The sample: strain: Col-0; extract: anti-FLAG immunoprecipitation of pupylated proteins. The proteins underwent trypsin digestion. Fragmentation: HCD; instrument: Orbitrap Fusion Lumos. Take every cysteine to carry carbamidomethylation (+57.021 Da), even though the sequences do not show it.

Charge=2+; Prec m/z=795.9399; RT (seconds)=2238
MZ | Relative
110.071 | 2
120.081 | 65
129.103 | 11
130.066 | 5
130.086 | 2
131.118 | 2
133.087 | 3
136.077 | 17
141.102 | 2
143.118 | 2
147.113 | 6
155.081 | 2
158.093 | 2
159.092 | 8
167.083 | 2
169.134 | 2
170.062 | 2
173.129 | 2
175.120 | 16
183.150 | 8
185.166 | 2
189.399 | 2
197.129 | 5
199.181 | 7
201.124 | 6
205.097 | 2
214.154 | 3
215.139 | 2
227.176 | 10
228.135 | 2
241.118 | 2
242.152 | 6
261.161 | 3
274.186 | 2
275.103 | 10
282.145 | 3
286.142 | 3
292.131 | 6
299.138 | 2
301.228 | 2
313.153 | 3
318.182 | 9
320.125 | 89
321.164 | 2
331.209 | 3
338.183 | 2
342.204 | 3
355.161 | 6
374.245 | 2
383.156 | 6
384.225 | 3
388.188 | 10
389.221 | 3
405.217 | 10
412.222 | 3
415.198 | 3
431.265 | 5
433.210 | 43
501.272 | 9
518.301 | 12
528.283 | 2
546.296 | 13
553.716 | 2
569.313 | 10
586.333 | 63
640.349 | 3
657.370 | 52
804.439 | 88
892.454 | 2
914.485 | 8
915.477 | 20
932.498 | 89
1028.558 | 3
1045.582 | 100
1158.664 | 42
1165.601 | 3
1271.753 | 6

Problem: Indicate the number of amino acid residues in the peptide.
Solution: A total of 15 residues.

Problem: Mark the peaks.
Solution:
- 175.120: y1+ +R
- 274.186: y2+ +V
- 331.209: y3+ +G
- 586.333: y6+ +PSA
- 657.370: y7+ +A
- 804.439: y8+ +F
- 932.498: y9+ +Q
- 1045.582: y10+ +L
- 1158.664: y11+ +L
- 1271.753: y12+ +L
- 320.125: b3+ +DGF
- 433.210: b4+ +L
- 546.296: b5+ +L
- 158.093: y1-NH3+
- 640.349: y7-NH3+
- 914.485: y9-H2O+
- 915.477: y9-NH3+
- 1028.558: y10-NH3+
- 415.198: b4-H2O+
- 528.283: b5-H2O+
- 292.131: a3+
- 405.217: a4+
- 518.301: a5+
- 199.181: LL-CO internal
- 205.097: GF internal
- 214.154: LQ-CO internal
- 227.176: LL internal
- 228.135: AGV internal
- 242.152: LQ internal
- 261.161: FL internal
- 313.153: PSAG internal
- 318.182: GFL internal
- 374.245: FLL internal
- 389.221: LQF internal
- 412.222: PSAGV internal
- 431.265: GFLL internal
- 120.081: immonium F

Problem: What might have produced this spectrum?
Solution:
- DGFLLLQFAPSAGVR (confidence 99%)

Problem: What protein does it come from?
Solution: Single-stranded DNA-binding protein WHY1, chloroplastic (WHY1, Q9M9S3), residues 116 to 130.

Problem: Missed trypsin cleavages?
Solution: No missed sites.